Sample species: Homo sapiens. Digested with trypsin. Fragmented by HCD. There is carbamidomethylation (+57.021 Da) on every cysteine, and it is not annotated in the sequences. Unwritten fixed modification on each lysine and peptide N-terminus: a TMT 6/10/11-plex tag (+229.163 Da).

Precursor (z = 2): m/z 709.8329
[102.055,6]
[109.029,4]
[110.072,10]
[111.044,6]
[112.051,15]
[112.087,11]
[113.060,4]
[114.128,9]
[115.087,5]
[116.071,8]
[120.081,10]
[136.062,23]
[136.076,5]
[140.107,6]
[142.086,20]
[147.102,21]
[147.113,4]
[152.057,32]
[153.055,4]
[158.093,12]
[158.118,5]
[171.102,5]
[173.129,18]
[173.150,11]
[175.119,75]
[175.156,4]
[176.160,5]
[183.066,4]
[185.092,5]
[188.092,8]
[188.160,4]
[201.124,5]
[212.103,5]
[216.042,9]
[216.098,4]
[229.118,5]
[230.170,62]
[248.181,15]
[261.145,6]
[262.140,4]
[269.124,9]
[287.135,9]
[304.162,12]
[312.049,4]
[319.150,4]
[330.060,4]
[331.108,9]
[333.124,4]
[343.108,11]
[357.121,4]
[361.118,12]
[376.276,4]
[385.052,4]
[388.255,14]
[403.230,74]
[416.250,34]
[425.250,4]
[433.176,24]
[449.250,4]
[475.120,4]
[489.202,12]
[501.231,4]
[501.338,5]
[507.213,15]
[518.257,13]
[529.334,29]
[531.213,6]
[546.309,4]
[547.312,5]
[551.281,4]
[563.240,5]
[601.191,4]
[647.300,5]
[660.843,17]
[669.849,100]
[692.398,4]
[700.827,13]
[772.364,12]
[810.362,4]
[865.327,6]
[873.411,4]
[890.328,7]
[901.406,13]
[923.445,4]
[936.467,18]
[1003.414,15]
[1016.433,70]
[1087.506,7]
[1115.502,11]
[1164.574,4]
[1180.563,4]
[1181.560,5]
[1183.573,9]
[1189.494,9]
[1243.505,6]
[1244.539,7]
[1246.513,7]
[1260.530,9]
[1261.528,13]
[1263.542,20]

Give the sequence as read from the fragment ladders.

The precursor's neutral mass is 1417.651 Da, given m/z 709.8329 and charge 2+.

y series, C-terminal residue first, counted from water plus a proton (19.018):
y1 175.119: +156.101 = R
y2 304.162: +129.043 = E
y3 403.230: +99.068 = V
y4 518.257: +115.027 = D
y5 647.300: +129.043 = E
y6 890.328: +243.028 = Y(+79.97)
y7 1003.414: +113.086 = L/I
MH+ minus the last y ion: 415.24 = W with the terminal +229.16

From a start of one proton (1.007), the b ions read from the N-terminal end:
b1 416.250: +415.243 = W with the terminal +229.16
b2 529.334: +113.084 = L/I
b3 772.364: +243.030 = Y(+79.97)
b4 901.406: +129.042 = E
b5 1016.433: +115.027 = D
b6 1115.502: +99.069 = V
b7 1244.539: +129.037 = E
Whole peptide (MH+, less water) minus the last b ion: 156.11 = R

The spectrum is assigned to WIY[+79.9663]EDVER, calculated mass 1417.648 Da. The mass differences alone cannot distinguish L from I.

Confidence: confident, 99%
Ions assigned: 175.119 = y1, 304.162 = y2, 403.230 = y3, 518.257 = y4, 647.300 = y5, 890.328 = y6, 1003.414 = y7, 416.250 = b1, 529.334 = b2, 772.364 = b3, 901.406 = b4, 1016.433 = b5, 1115.502 = b6, 1244.539 = b7, 158.093 = y1-NH3, 287.135 = y2-NH3, 501.231 = y4-NH3, 388.255 = a1, 501.338 = a2, 873.411 = a4, 1087.506 = a6, 660.843 = precursor-H3PO4++, 700.827 = precursor-H2O++, 601.191 = int(IY[+79.9663]ED), 102.055 = Imm-E, 112.087 = Imm-R-NH3, 136.076 = Imm-Y, 216.042 = Imm-Y(ph), 230.170 = tag ion